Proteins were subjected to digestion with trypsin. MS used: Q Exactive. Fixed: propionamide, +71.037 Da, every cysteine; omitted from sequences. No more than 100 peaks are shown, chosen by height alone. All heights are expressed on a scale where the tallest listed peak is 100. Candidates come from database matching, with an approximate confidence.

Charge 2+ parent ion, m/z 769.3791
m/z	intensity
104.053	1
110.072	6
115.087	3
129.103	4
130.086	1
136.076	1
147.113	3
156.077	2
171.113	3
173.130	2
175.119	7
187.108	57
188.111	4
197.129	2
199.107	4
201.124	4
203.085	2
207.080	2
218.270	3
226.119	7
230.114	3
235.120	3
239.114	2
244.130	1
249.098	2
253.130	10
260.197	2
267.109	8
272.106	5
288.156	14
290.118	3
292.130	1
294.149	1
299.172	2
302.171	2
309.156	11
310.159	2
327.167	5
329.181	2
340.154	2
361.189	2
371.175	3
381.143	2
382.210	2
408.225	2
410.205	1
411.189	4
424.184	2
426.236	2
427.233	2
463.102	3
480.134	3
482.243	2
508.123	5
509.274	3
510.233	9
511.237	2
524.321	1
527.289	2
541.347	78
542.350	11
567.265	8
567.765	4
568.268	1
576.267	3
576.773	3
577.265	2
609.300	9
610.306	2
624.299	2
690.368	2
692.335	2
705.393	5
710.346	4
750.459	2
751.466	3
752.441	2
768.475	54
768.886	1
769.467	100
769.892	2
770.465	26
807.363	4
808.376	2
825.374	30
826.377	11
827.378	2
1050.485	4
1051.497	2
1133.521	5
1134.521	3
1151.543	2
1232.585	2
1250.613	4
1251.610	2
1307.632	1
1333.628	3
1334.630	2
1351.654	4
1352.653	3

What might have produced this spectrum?
#1 HESGVVTDPQTVTPA - 99%

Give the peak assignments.
110.072 = H immonium | 171.113 = int. TP-CO | 173.130 = int. VT-CO | 187.108 = y2 | 188.111 = y2 M+1 | 199.107 = int. TP | 201.124 = int. VT | 226.119 = int. PQ | 230.114 = int. QT | 239.114 = a2 | 244.130 = int. SGV | 249.098 = b2-H2O | 267.109 = b2 | 288.156 = y3 | 302.171 = int. TVT | 309.156 = int. PQT-H2O | 310.159 = int. PQT-H2O M+1 | 327.167 = int. PQT | 329.181 = int. QTV | 426.236 = int. PQTV | 510.233 = b5 | 511.237 = b5 M+1 | 567.265 = b11-H2O 2+ | 567.765 = b11-H2O 2+ M+1 | 568.268 = b11-H2O 2+ M+2 | 576.267 = b11 2+ | 576.773 = b11 2+ M+1 | 609.300 = b6 | 610.306 = b6 M+1 | 692.335 = b7-H2O | 710.346 = b7 | 807.363 = b8-H2O | 825.374 = b8 | 826.377 = b8 M+1 | 827.378 = b8 M+2 | 1050.485 = b10 | 1051.497 = b10 M+1 | 1133.521 = b11-H2O | 1134.521 = b11-H2O M+1 | 1151.543 = b11 | 1232.585 = b12-H2O | 1250.613 = b12 | 1251.610 = b12 M+1 | 1333.628 = b13-H2O | 1334.630 = b13-H2O M+1 | 1351.654 = b13 | 1352.653 = b13 M+1

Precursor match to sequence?
The expected m/z is 769.3783, making the error +1.1 ppm.

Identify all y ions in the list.
y2 and y3.

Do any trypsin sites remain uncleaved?
It has none.